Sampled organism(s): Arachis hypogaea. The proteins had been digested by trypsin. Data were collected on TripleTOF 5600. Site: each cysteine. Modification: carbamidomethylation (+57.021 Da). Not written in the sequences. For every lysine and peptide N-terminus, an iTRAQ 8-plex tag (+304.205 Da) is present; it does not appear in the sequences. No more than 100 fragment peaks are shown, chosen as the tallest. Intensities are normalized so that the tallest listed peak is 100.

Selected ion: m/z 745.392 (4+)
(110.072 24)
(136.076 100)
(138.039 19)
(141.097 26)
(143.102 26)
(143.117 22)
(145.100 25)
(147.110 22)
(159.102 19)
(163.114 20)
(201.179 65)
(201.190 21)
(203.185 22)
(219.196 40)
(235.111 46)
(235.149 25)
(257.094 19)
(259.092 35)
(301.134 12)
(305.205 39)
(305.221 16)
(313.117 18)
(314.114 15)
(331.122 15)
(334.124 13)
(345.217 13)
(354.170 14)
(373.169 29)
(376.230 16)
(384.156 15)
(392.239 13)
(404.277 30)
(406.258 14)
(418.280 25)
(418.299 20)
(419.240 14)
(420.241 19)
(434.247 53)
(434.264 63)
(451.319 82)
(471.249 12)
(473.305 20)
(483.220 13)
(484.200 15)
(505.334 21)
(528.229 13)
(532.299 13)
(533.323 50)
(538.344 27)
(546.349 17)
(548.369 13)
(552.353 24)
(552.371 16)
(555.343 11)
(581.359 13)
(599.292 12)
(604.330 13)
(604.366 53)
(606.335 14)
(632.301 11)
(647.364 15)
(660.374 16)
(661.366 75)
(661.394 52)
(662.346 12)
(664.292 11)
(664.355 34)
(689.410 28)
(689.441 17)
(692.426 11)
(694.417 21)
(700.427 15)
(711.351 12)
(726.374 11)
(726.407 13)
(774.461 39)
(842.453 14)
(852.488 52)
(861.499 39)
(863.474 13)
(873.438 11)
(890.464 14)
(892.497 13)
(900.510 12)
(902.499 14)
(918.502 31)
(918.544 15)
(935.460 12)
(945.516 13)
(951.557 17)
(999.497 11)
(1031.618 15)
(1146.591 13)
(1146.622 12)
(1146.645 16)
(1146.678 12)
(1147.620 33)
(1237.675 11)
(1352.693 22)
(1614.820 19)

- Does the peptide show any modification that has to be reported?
  Nope.

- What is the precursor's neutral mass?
  That works out to 2977.539 Da: (m/z − 1.00728) × 4.

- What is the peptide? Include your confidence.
  EVAGLSGLDFAYVDNTAVYHTK 99%

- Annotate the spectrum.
    451.319 y1+
  552.371 y2+
  345.217 y3++
  852.488 y4+
  951.557 y5+
  1237.675 y8+
  1352.693 y9+
  726.407 y10++
  1614.820 y11+
  434.247 b1+
  533.323 b2+
  604.366 b3+
  661.394 b4+
  774.461 b5+
  861.499 b6+
  918.502 b7+
  1031.618 b8+
  1146.622 b9+
  900.510 b7-H2O+
  406.258 a1+
  505.334 a2+
  313.117 DNT-H2O internal
  331.122 DNT internal
  373.169 SGLD internal
  110.072 H immonium
  136.076 Y immonium

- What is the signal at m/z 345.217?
  The peak at m/z 345.217 is assigned to y3++, which represents the last 3 residues (HTK), charge 2+.

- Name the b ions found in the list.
  b1, b2, b3, b4, b5, b6, b7, b8 and b9.

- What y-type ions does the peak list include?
  y1, y2, y3, y4, y5, y8, y9, y10 and y11.